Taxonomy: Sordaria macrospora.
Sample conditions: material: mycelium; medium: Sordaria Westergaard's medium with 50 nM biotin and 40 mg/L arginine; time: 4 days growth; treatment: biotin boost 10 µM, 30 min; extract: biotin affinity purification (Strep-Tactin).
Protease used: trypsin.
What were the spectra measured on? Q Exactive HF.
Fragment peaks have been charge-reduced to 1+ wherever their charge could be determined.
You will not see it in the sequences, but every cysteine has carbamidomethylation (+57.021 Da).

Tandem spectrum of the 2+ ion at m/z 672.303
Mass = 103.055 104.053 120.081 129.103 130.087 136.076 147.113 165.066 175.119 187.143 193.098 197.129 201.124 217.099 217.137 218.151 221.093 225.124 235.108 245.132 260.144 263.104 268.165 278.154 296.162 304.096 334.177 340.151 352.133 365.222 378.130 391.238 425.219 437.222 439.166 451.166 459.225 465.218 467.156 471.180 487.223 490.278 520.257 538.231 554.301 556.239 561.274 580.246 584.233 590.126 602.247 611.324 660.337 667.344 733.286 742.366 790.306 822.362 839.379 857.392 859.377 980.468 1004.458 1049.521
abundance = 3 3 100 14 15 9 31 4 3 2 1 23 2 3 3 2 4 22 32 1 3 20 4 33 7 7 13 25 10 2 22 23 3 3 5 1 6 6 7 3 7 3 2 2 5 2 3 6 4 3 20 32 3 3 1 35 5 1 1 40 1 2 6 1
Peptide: (-17.03)-QLDFDMGYLMK (0.99)
Formula: C61H90N12O18S2
Monoisotopic mass: 1342.5937 Da
Explained intensity: 87%
Bond coverage: 9 of 10
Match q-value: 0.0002
Measured neutral mass: 1342.591 Da
Residues the ladder does not order: Q1-L2
Fragment matches: 104.053 imm. M | 120.081 imm. F | 129.103 y1-18 | 130.087 y1-17 | 136.076 imm. Y | 147.113 y1 | 193.098 int. GY-28 | 197.129 a2 | 217.137 int. LM-28 | 221.093 int. GY | 225.124 b2 | 235.108 int. DF-28 | 245.132 int. LM | 260.144 y2-18 | 263.104 int. DF | 278.154 y2 | 304.096 int. DMG | 334.177 int. GYL | 340.151 b3 | 352.133 int. MGY | 378.130 int. DFD | 391.238 y3 | 451.166 int. FDMG | 459.225 a4 | 465.218 int. MGYL | 487.223 b4 | 554.301 y4 | 584.233 b5-18 | 602.247 b5 | 611.324 y5 | 733.286 b6 | 742.366 y6 | 790.306 b7 | 839.379 y7-18 | 857.392 y7 | 1004.458 y8